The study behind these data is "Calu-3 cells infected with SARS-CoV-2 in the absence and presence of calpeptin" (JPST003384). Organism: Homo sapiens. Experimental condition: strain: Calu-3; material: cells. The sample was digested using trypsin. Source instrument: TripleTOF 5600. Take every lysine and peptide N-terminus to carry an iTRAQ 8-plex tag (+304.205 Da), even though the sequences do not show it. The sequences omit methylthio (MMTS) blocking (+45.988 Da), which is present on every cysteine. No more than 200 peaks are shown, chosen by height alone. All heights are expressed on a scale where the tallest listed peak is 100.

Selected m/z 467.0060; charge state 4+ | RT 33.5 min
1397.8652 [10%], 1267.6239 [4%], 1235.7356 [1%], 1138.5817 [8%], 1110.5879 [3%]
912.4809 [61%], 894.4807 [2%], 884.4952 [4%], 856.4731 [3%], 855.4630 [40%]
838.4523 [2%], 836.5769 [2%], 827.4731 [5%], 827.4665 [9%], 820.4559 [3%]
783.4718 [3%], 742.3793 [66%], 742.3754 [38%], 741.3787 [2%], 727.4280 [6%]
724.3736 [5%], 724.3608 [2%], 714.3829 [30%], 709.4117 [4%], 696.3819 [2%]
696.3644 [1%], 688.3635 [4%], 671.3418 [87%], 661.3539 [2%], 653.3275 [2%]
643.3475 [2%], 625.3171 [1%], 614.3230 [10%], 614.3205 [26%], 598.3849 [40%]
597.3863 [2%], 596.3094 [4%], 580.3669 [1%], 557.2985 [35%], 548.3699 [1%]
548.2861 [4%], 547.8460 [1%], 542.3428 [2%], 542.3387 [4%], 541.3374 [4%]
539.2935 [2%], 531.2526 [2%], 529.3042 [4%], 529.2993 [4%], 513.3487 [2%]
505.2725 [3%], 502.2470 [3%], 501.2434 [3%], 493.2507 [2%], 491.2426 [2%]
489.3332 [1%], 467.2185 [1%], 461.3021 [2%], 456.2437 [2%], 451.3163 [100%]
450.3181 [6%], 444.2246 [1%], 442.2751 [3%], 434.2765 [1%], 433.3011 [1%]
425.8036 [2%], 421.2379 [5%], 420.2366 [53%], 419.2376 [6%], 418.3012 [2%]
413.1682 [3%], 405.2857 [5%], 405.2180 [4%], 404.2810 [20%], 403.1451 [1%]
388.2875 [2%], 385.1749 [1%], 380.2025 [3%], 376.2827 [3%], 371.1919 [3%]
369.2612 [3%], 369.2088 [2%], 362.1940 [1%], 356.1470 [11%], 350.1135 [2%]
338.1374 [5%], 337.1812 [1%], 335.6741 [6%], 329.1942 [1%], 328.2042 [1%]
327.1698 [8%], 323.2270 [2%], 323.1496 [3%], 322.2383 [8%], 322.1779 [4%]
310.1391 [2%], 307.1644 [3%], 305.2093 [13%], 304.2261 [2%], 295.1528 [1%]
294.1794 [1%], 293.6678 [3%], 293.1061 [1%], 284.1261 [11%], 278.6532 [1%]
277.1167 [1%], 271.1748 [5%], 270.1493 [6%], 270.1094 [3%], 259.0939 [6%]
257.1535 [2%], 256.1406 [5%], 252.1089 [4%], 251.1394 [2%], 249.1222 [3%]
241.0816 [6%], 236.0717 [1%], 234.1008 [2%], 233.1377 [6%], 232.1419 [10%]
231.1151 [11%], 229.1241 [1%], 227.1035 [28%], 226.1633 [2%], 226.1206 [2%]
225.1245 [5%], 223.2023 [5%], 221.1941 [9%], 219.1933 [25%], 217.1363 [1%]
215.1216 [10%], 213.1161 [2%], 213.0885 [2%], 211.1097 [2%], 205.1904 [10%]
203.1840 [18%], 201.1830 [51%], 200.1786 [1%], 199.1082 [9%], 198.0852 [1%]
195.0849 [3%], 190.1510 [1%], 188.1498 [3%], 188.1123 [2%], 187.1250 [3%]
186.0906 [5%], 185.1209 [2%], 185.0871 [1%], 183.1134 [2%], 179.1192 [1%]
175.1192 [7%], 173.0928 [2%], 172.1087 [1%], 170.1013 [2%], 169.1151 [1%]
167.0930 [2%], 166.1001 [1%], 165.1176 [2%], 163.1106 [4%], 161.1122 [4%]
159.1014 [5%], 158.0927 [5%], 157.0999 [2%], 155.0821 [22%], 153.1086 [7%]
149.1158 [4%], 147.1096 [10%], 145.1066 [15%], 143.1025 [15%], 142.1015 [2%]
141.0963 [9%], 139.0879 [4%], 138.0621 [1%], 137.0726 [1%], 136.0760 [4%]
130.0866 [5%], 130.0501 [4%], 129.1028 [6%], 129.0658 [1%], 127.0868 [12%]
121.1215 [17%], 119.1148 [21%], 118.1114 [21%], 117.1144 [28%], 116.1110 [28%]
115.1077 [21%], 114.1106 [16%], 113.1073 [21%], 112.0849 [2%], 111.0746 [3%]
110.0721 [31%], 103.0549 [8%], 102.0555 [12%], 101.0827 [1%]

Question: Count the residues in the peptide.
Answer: A total of 12 residues.

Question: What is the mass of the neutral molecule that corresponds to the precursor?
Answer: Take the m/z, subtract 1.00728, multiply what remains by 4, and you get 1863.995 Da.

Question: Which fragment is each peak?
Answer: imm. E at 102.0555, imm. H at 110.0721, imm. H iso1 at 111.0746, reporter ion at 113.1073, reporter ion at 114.1106, reporter ion at 115.1077, reporter ion at 116.1110, reporter ion at 117.1144, reporter ion at 118.1114, reporter ion at 119.1148, reporter ion at 121.1215, int(GP-CO) at 127.0868, int(GA) at 129.0658, int(GP) at 155.0821, int(PE-CO) at 199.1082, y(1)++ at 226.1633, int(PE) at 227.1035, int(EE-H2O) at 241.0816, int(EF-CO) at 249.1222, int(HGG) at 252.1089, int(EE) at 259.0939, b(2)-H2O++ at 270.1493, int(EF) at 277.1167, int(GPE) at 284.1261, b(4)-H2O++ at 327.1698, int(PEE-H2O) at 338.1374, int(PEE) at 356.1470, int(GPEE) at 413.1682, b(1) at 420.2366, b(1) iso1 at 421.2379, y(1) at 451.3163, b(8)++ at 505.2725, a(2) at 529.3042, b(2)-H2O at 539.2935, b(2) at 557.2985, b(3)-H2O at 596.3094, y(2) at 598.3849, b(3) at 614.3205, a(4) at 643.3475, b(4)-H2O at 653.3275, b(4) at 671.3418, y(11)-H2O++ at 714.3829, b(5)-H2O at 724.3736, y(3) at 727.4280, b(5) at 742.3793, a(6) at 827.4665, b(6) at 855.4630, b(6) iso1 at 856.4731, a(7) at 884.4952, b(7)-H2O at 894.4807, b(7) at 912.4809, a(9) at 1110.5879, b(9) at 1138.5817, b(10) at 1267.6239

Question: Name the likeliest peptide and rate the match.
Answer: DHGGALGPEEFK, 0.99

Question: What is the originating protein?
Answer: Alpha-actinin-4 (ACTN4, O43707), residues 780 to 791.